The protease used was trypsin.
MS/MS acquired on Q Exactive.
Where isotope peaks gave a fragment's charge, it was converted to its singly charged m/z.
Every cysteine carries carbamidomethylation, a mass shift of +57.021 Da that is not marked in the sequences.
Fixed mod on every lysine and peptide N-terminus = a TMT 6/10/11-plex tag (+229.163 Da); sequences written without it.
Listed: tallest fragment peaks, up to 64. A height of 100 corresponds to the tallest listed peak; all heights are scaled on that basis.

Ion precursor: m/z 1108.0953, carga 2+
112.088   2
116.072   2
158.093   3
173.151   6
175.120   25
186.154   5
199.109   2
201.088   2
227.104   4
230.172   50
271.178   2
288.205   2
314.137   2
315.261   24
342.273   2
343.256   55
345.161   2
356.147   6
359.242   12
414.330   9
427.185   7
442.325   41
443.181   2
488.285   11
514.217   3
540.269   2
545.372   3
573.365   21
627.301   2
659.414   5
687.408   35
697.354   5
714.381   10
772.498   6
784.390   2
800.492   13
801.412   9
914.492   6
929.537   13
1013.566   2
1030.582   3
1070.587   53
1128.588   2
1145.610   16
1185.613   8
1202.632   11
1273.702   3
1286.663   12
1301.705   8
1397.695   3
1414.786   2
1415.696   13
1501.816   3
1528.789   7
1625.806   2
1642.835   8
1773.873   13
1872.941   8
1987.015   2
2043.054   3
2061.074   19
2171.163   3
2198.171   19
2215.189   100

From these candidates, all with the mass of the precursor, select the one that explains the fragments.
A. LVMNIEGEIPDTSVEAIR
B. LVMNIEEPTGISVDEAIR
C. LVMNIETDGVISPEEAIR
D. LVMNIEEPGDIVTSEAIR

Answer: C

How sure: confident, 99%
Fragment assignments:
y1+ +R 175.120
y2+ +I 288.205
y3+ +A 359.242
y4+ +E 488.285
y6+ +PE 714.381
y7+ +S 801.412
y8+ +I 914.492
y9+ +V 1013.566
y10+ +G 1070.587
y11+ +D 1185.613
y12+ +T 1286.663
y13+ +E 1415.696
y14+ +I 1528.789
y15+ +N 1642.835
y16+ +M 1773.873
y17+ +V 1872.941
b1+ +L 343.256
b2+ +V 442.325
b3+ +M 573.365
b4+ +N 687.408
b5+ +I 800.492
b6+ +E 929.537
b7+ +T 1030.582
b8+ +D 1145.610
b9+ +G 1202.632
b10+ +V 1301.705
b11+ +I 1414.786
b12+ +S 1501.816
y1-NH3+ 158.093
y2-NH3+ 271.178
y6-NH3+ 697.354
y7-NH3+ 784.390
y13-H2O+ 1397.695
y15-NH3+ 1625.806
b8-NH3+ 1128.588
a1+ 315.261
a2+ 414.330
a3+ 545.372
a4+ 659.414
a5+ 772.498
a10+ 1273.702
parent+ 2215.189
internal PE-CO 199.109
internal EA 201.088
internal PE 227.104
internal SPE 314.137
internal VMN 345.161
internal PEE 356.147
internal PEEA 427.185
internal SPEE 443.181
internal PEEAI 540.269
immonium R-NH3 112.088
intact tag 230.172